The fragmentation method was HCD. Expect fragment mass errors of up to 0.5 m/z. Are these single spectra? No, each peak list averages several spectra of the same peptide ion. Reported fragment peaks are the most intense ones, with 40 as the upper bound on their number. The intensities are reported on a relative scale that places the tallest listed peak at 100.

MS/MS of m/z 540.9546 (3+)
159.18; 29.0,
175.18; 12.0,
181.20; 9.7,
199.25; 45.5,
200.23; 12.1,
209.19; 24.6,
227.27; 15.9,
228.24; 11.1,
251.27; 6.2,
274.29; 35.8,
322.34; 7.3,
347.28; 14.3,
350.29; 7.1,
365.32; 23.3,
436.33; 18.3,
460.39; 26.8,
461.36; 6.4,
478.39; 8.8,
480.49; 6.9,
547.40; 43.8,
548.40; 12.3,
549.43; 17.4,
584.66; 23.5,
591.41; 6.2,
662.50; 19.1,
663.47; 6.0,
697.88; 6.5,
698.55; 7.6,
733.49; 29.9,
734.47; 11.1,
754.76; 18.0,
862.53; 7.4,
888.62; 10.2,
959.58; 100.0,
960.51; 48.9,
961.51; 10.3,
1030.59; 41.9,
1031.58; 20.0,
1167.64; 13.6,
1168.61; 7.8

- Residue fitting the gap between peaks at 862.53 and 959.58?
  Subtraction gives 97.05, which matches the residue mass of proline (P) (97.05).

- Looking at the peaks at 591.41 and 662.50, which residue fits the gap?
  A gap of 71.09 fits alanine (A), residue mass 71.04.

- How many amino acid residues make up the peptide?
  It has 14 residues.

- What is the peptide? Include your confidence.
  #1 ILNIHAPEWSGEVR - 0.99

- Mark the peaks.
  175.18 is y1 | 274.29 is y2 | 460.39 is y4 | 547.40 is y5 | 733.49 is y6 | 862.53 is y7 | 959.58 is y8 | 480.49 is y8++ | 1030.59 is y9 | 1167.64 is y10 | 584.66 is y10++ | 697.88 is y12++ | 754.76 is y13++ | 227.27 is b2 | 591.41 is b5 | 662.50 is b6 | 888.62 is b8 | 209.19 is b2-H2O | 199.25 is a2 | 159.18 is W immonium | 461.36 is y4 isotope | 548.40 is y5 isotope | 663.47 is b6 isotope | 734.47 is y6 isotope | 960.51 is y8 isotope | 1031.58 is y9 isotope | 1168.61 is y10 isotope

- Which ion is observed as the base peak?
  Ion y8 is the peak at m/z 959.58: the last 8 residues (PEWSGEVR), charge 1+.

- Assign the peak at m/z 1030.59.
  The peak at m/z 1030.59 is y9: the last 9 residues (APEWSGEVR), charge 1+.

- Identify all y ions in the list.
  y1, y2, y4, y5, y6, y7, y8, y9, y10, y12 and y13.